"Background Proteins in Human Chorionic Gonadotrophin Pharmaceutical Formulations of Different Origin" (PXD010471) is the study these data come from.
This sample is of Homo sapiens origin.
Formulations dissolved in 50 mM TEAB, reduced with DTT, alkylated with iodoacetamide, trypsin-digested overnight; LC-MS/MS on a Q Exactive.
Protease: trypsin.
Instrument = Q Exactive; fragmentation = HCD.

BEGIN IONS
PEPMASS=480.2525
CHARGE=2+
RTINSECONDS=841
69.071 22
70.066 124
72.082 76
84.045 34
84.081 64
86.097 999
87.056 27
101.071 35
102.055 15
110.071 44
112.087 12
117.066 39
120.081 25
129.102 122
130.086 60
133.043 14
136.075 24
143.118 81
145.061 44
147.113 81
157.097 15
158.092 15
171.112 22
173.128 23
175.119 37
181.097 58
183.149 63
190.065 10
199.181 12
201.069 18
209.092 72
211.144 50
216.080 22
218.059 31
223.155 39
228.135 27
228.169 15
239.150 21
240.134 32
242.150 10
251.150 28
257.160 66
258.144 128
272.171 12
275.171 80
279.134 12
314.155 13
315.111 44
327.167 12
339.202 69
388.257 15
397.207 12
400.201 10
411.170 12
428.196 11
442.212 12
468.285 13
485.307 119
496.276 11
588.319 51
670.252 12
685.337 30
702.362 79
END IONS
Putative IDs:
1. SGINCPIQK [99%]
Modified residues: none; Elemental formula: C40H70N12O13S; Error: -0.2 ppm; Bond coverage: 7 of 8; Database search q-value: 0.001; Organism: Homo sapiens; Precursor neutral mass: 958.490 Da; Residues whose order the peaks leave open: S1-G2
Ions assigned: 147.113 = y1; 275.171 = y2; 388.257 = y3; 485.307 = y4; 588.319 = y5; 702.362 = y6; 145.061 = b2; 258.144 = b3; 685.337 = b7; 129.102 = y1-H2O; 130.086 = y1-NH3; 257.160 = y2-H2O; 468.285 = y4-NH3; 240.134 = b3-H2O; 117.066 = a2; 143.118 = internal GI-CO; 171.112 = internal GI; 183.149 = internal PI-CO; 190.065 = internal NC-CO; 201.069 = internal CP; 211.144 = internal PI; 218.059 = internal NC; 228.135 = internal IN; 242.150 = internal IQ; 314.155 = internal CPI; 315.111 = internal NCP; 339.202 = internal PIQ; 428.196 = internal INCP; 442.212 = internal CPIQ; 70.066 = immonium P; 84.045 = immonium Q-NH3; 84.081 = immonium K-NH3; 86.097 = immonium L/I; 87.056 = immonium N; 101.071 = immonium Q